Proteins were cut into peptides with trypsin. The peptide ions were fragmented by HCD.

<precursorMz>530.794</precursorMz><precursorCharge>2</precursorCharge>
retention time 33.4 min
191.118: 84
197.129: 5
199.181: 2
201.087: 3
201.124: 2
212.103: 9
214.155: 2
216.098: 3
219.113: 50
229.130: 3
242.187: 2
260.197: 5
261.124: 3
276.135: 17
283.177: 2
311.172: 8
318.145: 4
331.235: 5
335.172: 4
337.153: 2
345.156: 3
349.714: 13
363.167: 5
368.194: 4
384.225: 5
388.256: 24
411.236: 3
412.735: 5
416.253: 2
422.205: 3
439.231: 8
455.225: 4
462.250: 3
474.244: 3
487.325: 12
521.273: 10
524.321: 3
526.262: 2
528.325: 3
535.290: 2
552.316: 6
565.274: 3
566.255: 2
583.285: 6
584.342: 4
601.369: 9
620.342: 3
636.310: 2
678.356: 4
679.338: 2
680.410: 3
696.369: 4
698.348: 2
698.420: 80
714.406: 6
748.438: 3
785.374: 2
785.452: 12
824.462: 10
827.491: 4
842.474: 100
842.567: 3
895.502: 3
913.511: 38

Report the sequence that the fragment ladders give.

The precursor is at m/z 530.794, its charge is 2+, and its neutral mass is 1059.573 Da.

In the y series, reading runs from the C-terminus and begins at water plus a proton (19.018):
y2 260.197: +241.179 = a mass that would fit K + L/I
y3 331.235: +71.038 = A
y4 388.256: +57.021 = G
y5 487.325: +99.069 = V
y6 601.369: +114.044 = N
y7 698.420: +97.051 = P
y8 785.452: +87.032 = S
y9 842.474: +57.022 = G
y10 913.511: +71.037 = A
Step from the final y ion to the whole peptide (MH+): 147.07 = F

b ladder, read from the N-terminal end, beginning with a proton (1.007):
b2 219.113: +218.106 = a mass that would fit A + F
b3 276.135: +57.022 = G
b4 363.167: +87.032 = S

Sequence with mass gaps: FAGSPNVGA[241.179 Da].

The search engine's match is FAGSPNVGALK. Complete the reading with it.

LK accounts for the 241.179 gap (calc. 241.179).
Its calculated mass is 1059.571 Da, and the precursor gives 1059.573.

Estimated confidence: near certain
Annotation: 260.197 (y2), 331.235 (y3), 388.256 (y4), 487.325 (y5), 601.369 (y6), 698.420 (y7), 349.714 (y7^2+), 785.452 (y8), 842.474 (y9), 913.511 (y10), 219.113 (b2), 276.135 (b3), 363.167 (b4), 242.187 (y2-H2O), 584.342 (y6-NH3), 384.225 (y8-H2O^2+), 824.462 (y9-H2O), 412.735 (y9-H2O^2+), 895.502 (y10-H2O), 345.156 (b4-H2O), 191.118 (a2), 335.172 (a4), 212.103 (int. PN), 216.098 (int. AGS), 311.172 (int. PNV), 368.194 (int. PNVG), 439.231 (int. PNVGA), 552.316 (int. PNVGAL)